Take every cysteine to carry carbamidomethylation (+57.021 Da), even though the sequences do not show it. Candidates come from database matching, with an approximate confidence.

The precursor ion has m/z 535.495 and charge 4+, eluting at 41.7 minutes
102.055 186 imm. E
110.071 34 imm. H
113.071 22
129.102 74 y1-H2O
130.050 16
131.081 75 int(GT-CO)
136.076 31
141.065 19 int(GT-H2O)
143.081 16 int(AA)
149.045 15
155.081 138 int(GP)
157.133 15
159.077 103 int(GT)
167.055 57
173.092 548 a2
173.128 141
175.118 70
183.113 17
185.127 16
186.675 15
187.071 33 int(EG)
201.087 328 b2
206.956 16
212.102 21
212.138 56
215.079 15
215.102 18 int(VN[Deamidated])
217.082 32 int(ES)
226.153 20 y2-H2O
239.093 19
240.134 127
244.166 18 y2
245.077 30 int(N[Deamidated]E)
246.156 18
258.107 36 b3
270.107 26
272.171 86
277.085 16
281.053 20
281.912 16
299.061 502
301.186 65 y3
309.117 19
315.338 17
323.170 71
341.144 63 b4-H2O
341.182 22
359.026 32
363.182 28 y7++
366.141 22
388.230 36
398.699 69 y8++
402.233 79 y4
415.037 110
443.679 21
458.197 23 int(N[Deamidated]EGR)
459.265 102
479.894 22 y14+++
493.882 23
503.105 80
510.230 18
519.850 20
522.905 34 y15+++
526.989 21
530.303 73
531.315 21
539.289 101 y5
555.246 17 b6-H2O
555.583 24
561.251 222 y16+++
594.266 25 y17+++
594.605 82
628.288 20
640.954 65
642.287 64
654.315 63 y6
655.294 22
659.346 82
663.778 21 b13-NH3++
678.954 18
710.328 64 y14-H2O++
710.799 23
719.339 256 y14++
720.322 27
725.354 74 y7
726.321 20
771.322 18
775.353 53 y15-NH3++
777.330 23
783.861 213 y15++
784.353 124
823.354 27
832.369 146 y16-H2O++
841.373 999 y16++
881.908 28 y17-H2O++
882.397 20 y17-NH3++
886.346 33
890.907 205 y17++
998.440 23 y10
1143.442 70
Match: AEGTVN[Deamidated]EGRPESDAADHTGPK
How sure: 99%
Modified residues: deamidation on N6
Formula: C86H135N27O37
Intensity explained: 62%
Backbone bonds with an ion: 14 of 20
Organism: Homo sapiens
Precursor neutral mass: 2137.951 Da
Residues whose order the peaks leave open: A1-E2, G8-E11, S12-D13, P20-K21

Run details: Sample: Homo sapiens. Sample details: material: colorectal tissue, microdissected cells (FFPE); clinical group: adenoma. Enzyme used for proteolysis: trypsin. Method used for fragmentation: HCD.